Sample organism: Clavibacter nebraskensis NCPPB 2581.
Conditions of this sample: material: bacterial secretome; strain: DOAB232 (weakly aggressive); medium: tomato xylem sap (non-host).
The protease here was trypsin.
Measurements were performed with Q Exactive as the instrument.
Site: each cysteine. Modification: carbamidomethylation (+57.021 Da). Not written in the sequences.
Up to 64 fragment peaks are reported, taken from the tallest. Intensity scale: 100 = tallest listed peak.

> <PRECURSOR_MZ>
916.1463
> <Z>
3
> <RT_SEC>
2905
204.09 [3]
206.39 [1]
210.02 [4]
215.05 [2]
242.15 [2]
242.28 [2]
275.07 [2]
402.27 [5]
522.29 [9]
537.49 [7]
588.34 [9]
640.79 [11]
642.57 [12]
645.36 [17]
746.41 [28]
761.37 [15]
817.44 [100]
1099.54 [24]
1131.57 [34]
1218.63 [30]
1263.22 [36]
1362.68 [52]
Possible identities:
1) LQTGSAALATGAGTLASGSSQVATGADALAK - 90%
Modified residues: none; Molecular formula: C114H196N34O44; Calculated monoisotopic mass: 2745.4145 Da; Precursor mass error: +0.9 ppm; Bonds covered: 8 of 30; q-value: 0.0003; Source protein: Conserved membrane protein (CMN_00634, A0AAI8ZG17); Organism: Clavibacter nebraskensis
Explained peaks: 242.15 [b2] | 402.27 [y4] | 588.34 [y6] | 645.36 [y7] | 746.41 [y8] | 817.44 [y9] | 1218.63 [y13] | 1362.68 [y15]